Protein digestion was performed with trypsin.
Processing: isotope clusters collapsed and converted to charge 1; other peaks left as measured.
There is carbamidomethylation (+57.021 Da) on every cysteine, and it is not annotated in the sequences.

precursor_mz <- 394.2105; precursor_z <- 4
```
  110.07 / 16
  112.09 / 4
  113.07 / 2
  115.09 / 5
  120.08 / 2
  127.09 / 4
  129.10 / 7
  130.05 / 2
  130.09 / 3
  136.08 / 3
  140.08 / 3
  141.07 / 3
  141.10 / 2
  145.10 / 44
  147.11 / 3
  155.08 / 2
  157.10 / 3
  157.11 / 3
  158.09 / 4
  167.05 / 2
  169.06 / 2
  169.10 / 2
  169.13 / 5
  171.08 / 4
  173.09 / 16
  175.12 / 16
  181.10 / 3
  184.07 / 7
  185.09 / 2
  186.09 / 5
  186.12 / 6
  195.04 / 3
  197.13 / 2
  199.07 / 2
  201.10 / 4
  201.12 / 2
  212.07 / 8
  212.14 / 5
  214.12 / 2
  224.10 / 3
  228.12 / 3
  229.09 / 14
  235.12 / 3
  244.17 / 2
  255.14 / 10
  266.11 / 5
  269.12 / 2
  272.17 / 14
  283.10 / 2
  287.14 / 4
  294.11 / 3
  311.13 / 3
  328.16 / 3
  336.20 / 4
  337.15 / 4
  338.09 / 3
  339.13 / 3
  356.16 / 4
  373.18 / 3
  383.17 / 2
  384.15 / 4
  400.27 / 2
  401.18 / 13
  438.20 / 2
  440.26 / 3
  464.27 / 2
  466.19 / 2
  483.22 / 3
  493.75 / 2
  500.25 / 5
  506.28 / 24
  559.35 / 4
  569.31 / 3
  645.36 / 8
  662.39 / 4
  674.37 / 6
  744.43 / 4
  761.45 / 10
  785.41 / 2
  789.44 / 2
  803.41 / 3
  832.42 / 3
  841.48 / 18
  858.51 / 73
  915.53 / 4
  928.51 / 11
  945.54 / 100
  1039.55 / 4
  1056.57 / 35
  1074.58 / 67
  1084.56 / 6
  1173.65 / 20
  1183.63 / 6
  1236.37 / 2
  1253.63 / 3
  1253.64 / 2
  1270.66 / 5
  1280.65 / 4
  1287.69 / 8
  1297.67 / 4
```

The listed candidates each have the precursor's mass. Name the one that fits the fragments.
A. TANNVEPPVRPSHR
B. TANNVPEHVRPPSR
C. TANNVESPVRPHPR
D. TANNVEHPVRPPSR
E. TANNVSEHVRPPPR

Candidate C. Tally of matched b and y ions: 9 for A, 8 for B, 14 for C, 9 for D and 10 for E.

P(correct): 99%
Explained peaks: 945.54: y8, 858.51: y7, 1074.58: y9, 145.10: a2, 1056.57: y9-18, 506.28: y4, 1173.65: y10, 841.48: y7-17, 110.07: H immonium, 175.12: y1, 173.09: b2, 272.17: y2, 229.09: NN internal, 401.18: b4, 928.51: y8-17, 761.45: y6, 255.14: y2-17, 645.36: y5-17, 1287.69: y11, 186.12: NV-28 internal, 500.25: b5, 1270.66: y11-17, 169.13: PV-28 internal, 186.09: AN internal, 384.15: b4-17, 112.09: R-17 immonium, 744.43: y6-17, 201.10: NN-28 internal, 662.39: y5, 158.09: y1-17, 287.14: b3, 483.22: b5-17, 157.11: y1-18, 157.10: SP-28 internal, 235.12: PH internal, 373.18: a4, 440.26: SPVR internal, 328.16: NNV internal, 269.12: b3-18, 155.08: b2-18, 464.27: y8-18^2, 197.13: PV internal, 383.17: b4-18, 214.12: NV internal, 185.09: SP internal